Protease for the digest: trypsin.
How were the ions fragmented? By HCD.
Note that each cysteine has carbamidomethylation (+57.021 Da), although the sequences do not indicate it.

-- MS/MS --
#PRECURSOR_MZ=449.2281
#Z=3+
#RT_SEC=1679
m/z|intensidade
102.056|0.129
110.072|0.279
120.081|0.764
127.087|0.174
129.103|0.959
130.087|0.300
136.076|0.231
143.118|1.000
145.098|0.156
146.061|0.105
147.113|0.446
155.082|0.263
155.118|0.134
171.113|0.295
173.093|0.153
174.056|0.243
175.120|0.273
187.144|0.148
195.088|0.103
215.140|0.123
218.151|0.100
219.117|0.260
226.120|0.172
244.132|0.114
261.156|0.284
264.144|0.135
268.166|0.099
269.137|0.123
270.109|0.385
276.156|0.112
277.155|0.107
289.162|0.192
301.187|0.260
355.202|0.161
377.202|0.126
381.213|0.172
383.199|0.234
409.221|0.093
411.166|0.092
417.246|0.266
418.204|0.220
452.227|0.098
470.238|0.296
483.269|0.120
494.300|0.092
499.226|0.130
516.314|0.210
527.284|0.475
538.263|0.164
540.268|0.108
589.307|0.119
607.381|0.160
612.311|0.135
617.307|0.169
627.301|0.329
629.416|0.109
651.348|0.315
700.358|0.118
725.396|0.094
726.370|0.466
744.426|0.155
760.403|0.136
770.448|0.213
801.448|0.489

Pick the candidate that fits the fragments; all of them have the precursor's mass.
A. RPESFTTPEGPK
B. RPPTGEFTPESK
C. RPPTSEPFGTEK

Answer: A

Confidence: firm
Interpreted peaks: 102.056: E immonium | 120.081: F immonium | 129.103: y1-H2O | 130.087: y1-NH3 | 147.113: y1 | 264.144: y5++ | 301.187: y3 | 452.227: b4-H2O | 470.238: b4 | 527.284: y5 | 589.307: a5 | 617.307: b5